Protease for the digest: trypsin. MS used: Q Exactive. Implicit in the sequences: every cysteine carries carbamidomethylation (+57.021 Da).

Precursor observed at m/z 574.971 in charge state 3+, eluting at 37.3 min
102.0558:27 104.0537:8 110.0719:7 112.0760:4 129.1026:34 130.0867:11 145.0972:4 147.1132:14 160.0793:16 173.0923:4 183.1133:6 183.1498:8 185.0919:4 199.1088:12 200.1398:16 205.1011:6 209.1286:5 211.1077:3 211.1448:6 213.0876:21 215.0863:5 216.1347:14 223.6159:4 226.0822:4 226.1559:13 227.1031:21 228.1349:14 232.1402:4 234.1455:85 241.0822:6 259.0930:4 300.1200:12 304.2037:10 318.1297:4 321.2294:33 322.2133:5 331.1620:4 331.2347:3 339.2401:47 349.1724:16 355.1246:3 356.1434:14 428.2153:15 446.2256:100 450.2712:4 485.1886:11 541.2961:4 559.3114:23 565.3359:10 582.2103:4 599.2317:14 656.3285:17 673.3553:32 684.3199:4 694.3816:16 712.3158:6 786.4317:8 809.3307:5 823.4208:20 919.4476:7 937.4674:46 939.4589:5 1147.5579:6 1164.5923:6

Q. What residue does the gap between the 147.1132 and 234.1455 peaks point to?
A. The step is 87.0323; serine (S) has residue mass 87.0320 and matches it.

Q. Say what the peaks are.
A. 147.1132 (y1 +K) | 234.1455 (y2 +S) | 349.1724 (y3 +D) | 446.2256 (y4 +P) | 223.6159 (y4++) | 559.3114 (y5 +L) | 673.3553 (y6 +N) | 786.4317 (y7 +L) | 226.1559 (b2 +KP) | 339.2401 (b3 +I) | 565.3359 (b5 +PE) | 694.3816 (b6 +E) | 823.4208 (b7 +E) | 937.4674 (b8 +N) | 1164.5923 (b10 +LN) | 129.1026 (y1-H2O) | 130.0867 (y1-NH3) | 216.1347 (y2-H2O) | 331.1620 (y3-H2O) | 428.2153 (y4-H2O) | 541.2961 (y5-H2O) | 656.3285 (y6-NH3) | 684.3199 (y12-NH3++) | 209.1286 (b2-NH3) | 321.2294 (b3-H2O) | 322.2133 (b3-NH3) | 919.4476 (b8-H2O) | 1147.5579 (b10-NH3) | 183.1498 (internal PI-CO) | 185.0919 (internal PD-CO) | 199.1088 (internal PE-CO) | 200.1398 (internal NL-CO) | 211.1448 (internal PI) | 213.0876 (internal PD) | 227.1031 (internal PE) | 228.1349 (internal NL) | 241.0822 (internal EE-H2O) | 259.0930 (internal EE) | 300.1200 (internal PDS) | 356.1434 (internal PEE) | 485.1886 (internal PEEE) | 599.2317 (internal PEEEN) | 712.3158 (internal PEEENL) | 102.0558 (imm(E))

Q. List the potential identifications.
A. KPIPEEENLNLPDSK (high, 99%)

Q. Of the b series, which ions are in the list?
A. b2, b3, b5, b6, b7, b8 and b10.

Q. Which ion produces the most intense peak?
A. Assignment for m/z 446.2256: y4, i.e. the last 4 residues (PDSK), charge 1+.

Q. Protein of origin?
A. Flagellar filament outer layer protein FlaA (HMPREF9195_00015, A0AA87NS52, Treponema medium), residues 86 to 100.